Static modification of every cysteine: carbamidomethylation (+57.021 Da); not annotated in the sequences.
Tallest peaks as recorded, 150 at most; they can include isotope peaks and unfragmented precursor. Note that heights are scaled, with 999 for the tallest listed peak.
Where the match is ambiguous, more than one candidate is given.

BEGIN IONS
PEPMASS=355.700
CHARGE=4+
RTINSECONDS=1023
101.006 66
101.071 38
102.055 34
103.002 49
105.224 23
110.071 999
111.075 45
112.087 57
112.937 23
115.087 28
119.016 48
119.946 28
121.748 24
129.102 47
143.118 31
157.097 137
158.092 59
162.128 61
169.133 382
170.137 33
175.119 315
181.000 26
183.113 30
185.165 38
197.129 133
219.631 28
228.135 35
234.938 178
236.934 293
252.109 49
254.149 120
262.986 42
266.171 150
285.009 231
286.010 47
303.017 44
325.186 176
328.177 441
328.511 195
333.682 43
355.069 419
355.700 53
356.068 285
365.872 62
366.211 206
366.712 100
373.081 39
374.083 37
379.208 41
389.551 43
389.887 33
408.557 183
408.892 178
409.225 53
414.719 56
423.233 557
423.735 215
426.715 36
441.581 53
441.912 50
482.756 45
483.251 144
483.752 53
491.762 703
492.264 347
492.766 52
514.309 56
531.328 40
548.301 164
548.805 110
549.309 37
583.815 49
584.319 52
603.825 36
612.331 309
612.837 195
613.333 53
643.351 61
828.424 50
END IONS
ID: PVGAIHNAESLRR
Estimated confidence: 99%
Mods: none
Elemental formula: C60H102N22O18
Calculated monoisotopic mass: 1418.7742 Da
Precursor neutral mass: 1418.771 Da
Residues whose order the peaks leave open: A8-E9, S10-R12
Assigned peaks:
mz,ion
175.119,y(1)
266.171,y(4)(2+)
366.211,y(6)(2+)
423.233,y(7)(2+)
491.762,y(8)(2+)
328.177,y(8)(3+)
548.301,y(9)(2+)
365.872,y(9)(3+)
389.551,y(10)(3+)
612.331,y(11)(2+)
408.557,y(11)(3+)
441.581,y(12)(3+)
197.129,b(2)
254.149,b(3)
325.186,b(4)
158.092,y(1)-NH3
514.309,y(4)-NH3
643.351,y(5)-NH3
828.424,y(7)-NH3
414.719,y(7)-NH3(2+)
482.756,y(8)-H2O(2+)
483.251,y(8)-NH3(2+)
603.825,y(11)-NH3(2+)
169.133,a(2)
355.700,parent(4+)
129.102,int(VG-CO)
157.097,int(VG)
228.135,int(VGA)
252.109,int(HN)
379.208,int(GAIH)
102.055,immonium E
110.071,immonium H
112.087,immonium R-NH3
111.075,immonium H isotope
170.137,a(2) isotope
328.511,y(8)(3+) isotope
366.712,y(6)(2+) isotope
389.887,y(10)(3+) isotope
408.892,y(11)(3+) isotope
409.225,y(11)(3+) 2nd isotope
423.735,y(7)(2+) isotope
441.912,y(12)(3+) isotope
483.752,y(8)-NH3(2+) isotope
492.264,y(8)(2+) isotope
492.766,y(8)(2+) 2nd isotope
548.805,y(9)(2+) isotope
549.309,y(9)(2+) 2nd isotope
612.837,y(11)(2+) isotope
613.333,y(11)(2+) 2nd isotope

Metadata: Source species: Homo sapiens. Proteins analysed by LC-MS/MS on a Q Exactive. Sample conditions: method: Q Exactive, LC-MS/MS. Fragmentation = HCD.